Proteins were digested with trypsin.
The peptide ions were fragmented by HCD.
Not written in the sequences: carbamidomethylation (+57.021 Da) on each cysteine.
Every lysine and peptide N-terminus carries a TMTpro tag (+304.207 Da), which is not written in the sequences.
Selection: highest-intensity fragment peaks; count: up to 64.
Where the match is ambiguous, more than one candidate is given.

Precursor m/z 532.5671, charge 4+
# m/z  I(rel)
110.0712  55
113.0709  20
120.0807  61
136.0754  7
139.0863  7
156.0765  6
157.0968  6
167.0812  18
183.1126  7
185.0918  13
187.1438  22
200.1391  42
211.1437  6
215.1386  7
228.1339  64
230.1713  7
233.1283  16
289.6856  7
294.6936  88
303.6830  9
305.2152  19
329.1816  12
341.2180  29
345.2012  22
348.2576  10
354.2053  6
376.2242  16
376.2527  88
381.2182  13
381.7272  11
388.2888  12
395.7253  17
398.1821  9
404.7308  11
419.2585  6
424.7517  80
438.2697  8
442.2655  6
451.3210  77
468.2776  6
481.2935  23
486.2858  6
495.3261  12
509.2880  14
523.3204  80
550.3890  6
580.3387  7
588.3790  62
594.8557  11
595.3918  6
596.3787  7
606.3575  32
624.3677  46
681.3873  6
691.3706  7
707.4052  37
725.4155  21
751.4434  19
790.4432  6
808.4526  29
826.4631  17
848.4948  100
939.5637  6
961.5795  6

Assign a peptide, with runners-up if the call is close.
AFTTTLNLLPYHK
Probability: 0.99

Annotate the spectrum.
| m/z | ion |
|---|---|
| 110.07 | H immonium |
| 120.08 | F immonium |
| 136.08 | Y immonium |
| 187.14 | internal TL-CO |
| 200.14 | internal LN-CO |
| 211.14 | internal LP |
| 215.14 | internal TL |
| 228.13 | internal LN |
| 294.69 | y2(2+) |
| 305.22 | whole tag |
| 329.18 | internal TLN |
| 341.22 | internal LNL |
| 348.26 | a1 |
| 376.22 | y3(2+) |
| 376.25 | b1 |
| 398.18 | internal PYH |
| 424.75 | y4(2+) |
| 438.27 | internal NLLP |
| 442.27 | internal TLNL |
| 451.32 | y1 |
| 481.29 | y5(2+) |
| 495.33 | a2 |
| 523.32 | b2 |
| 588.38 | y2 |
| 594.86 | y7(2+) |
| 596.38 | a3 |
| 606.36 | b3-H2O |
| 624.37 | b3 |
| 707.41 | b4-H2O |
| 725.42 | b4 |
| 751.44 | y3 |
| 808.45 | b5-H2O |
| 826.46 | b5 |
| 848.49 | y4 |
| 961.58 | y5 |

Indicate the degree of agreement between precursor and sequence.
m/z calculated: 532.5669. Resulting error: +0.4 ppm.